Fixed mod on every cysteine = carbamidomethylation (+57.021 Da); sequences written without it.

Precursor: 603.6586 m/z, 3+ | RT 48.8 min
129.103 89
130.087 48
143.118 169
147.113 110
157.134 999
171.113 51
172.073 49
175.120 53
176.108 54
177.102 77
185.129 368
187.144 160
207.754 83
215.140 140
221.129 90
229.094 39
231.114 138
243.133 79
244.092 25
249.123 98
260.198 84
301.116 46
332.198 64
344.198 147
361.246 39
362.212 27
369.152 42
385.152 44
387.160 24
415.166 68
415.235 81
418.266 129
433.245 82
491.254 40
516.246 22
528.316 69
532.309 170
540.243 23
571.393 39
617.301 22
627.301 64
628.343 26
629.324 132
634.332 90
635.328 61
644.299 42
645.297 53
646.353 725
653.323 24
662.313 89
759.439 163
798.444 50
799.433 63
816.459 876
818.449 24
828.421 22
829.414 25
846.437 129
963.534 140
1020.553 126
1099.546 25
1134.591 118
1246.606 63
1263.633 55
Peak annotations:
* 147.113 = y1 +K
* 260.198 = y2 +L
* 361.246 = y3 +T
* 418.266 = y4 +G
* 532.309 = y5 +N
* 646.353 = y6 +N
* 759.439 = y7 +I
* 816.459 = y8 +G
* 963.534 = y9 +F
* 1020.553 = y10 +G
* 1134.591 = y11 +N
* 1263.633 = y12 +E
* 185.129 = b2 +AI
* 332.198 = b3 +F
* 433.245 = b4 +T
* 846.437 = b8
* 129.103 = y1-H2O
* 130.087 = y1-NH3
* 628.343 = y6-H2O
* 629.324 = y6-NH3
* 798.444 = y8-H2O
* 799.433 = y8-NH3
* 1246.606 = y12-NH3
* 415.235 = b4-H2O
* 528.316 = b5-H2O
* 828.421 = b8-H2O
* 829.414 = b8-NH3
* 157.134 = a2
* 143.118 = internal GI-CO
* 171.113 = internal GI
* 172.073 = internal NG
* 187.144 = internal TL-CO
* 215.140 = internal TL
* 221.129 = internal FT-CO
* 229.094 = internal NN
* 231.114 = internal FT-H2O
* 243.133 = internal LE
* 244.092 = internal EN
* 249.123 = internal FT
* 301.116 = internal ENG
* 491.254 = internal FTLE
Sequence: AIFTLENGFGINNGTLK, probability 99%
PTMs: none; Share of listed intensity explained: 84%; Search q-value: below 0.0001; Neutral mass: 1807.954 Da; Residues whose order the peaks leave open: A1-I2

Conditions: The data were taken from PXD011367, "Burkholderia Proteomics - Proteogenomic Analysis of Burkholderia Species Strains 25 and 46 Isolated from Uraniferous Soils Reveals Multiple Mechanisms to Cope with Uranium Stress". The sample was sourced from Burkholderia sp. H5.7(2011). Sample conditions: strain: SRS-46; genome: SAMN08567954; material: cells; treatment: untreated (no uranium); dose: 0 µM uranium; time: 1 day; medium: 4 M medium with 0.04% yeast extract. Protein cleavage by trypsin. Data acquired on Q Exactive.